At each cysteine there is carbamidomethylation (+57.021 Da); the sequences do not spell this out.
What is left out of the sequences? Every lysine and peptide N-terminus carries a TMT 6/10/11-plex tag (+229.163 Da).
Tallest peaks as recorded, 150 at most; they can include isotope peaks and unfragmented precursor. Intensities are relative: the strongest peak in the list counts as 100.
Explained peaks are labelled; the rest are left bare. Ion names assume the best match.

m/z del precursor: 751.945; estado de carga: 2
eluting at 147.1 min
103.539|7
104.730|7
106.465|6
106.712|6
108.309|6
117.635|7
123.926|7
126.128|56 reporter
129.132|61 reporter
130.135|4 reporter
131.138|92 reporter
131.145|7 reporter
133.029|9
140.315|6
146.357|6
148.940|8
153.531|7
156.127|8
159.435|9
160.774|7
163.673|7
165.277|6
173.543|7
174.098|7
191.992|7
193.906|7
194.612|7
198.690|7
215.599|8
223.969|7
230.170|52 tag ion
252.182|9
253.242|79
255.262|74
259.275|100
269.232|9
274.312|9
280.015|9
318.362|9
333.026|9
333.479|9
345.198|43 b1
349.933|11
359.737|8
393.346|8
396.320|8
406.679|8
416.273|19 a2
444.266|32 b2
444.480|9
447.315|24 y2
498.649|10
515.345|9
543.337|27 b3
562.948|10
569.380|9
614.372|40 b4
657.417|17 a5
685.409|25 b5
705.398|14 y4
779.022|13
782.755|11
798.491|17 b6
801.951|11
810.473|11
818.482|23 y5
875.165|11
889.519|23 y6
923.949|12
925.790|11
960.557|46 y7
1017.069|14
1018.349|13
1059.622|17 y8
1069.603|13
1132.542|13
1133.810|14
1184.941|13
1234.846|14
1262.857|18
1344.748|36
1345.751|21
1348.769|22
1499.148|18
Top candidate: DVVAALEEAK [very strong, 99%]
Formula: C61[13C]8H117N13[15N]2O21 | Share of listed intensity explained: 42% | Bond coverage: 7 of 9 | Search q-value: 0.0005 | Neutral mass: 1501.875 Da | Residues whose order the peaks leave open: A9-K10

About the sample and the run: The origin of the sample is Mytilus galloprovincialis. Recorded for this sample: run type: fraction series; material: gills; mixed conditions: control, solvent control (acetone) and TDCPP 10 µg/L at 7 and 28 days; extract: high pH reversed-phase peptide fraction; fraction: fraction 3. Enzyme: trypsin. The peptides were measured on LTQ Orbitrap Elite.